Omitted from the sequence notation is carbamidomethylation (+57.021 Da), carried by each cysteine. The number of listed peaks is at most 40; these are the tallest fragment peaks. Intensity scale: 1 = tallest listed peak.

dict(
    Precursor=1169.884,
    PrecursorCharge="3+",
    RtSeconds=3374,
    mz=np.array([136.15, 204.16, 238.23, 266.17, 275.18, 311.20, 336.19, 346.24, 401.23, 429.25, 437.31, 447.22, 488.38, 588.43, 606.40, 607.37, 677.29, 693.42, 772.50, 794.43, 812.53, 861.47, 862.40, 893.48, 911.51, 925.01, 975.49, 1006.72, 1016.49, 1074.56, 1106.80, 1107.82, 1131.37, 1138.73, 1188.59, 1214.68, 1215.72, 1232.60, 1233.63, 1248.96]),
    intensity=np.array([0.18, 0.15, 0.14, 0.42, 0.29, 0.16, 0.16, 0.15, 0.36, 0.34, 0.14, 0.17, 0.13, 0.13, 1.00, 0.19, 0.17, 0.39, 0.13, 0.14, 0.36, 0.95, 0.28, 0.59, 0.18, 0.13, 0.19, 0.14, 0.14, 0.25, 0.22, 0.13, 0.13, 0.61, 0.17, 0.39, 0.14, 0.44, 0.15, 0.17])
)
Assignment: VVHTSSGGSVYGTPPAYPTSEDM(ox)PVNPASPYAAGK, probability 0.90
PTMs: oxidation on M23 | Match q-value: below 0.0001 | Species: Mycolicibacterium smegmatis | Observed mass: 3506.630 Da
Annotation:
- y6, 606.40
- y9, 861.47
- y22^2+, 1138.73
- b10-18, 893.48
- b13, 1232.60
- b13-18, 1214.68
- y7, 693.42
- b9, 812.53
- y3, 275.18
- y9 isotope, 862.40
- y11 or b11, 1074.56
- y6 isotope, 607.37
- y10, 975.49
- b10, 911.51
- immonium Y, 136.15
- b3, 336.19
- y2, 204.16
- y4, 346.24
- b13 isotope, 1233.63
- b9-18, 794.43
- b13-18 isotope, 1215.72
- b4, 437.31
- y10^2+, 488.38
- y6-18, 588.43

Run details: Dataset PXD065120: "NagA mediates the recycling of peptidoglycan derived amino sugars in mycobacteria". Sample source (organism): Mycolicibacterium smegmatis. Conditions of this sample: material: whole cells; medium: Middlebrook 7H9; time: mid-exponential phase (OD600 0.8); genotype: wild type. Digest: trypsin. The peptides were measured on Orbitrap Fusion. MS2 resolution: low (0.5 m/z tolerance).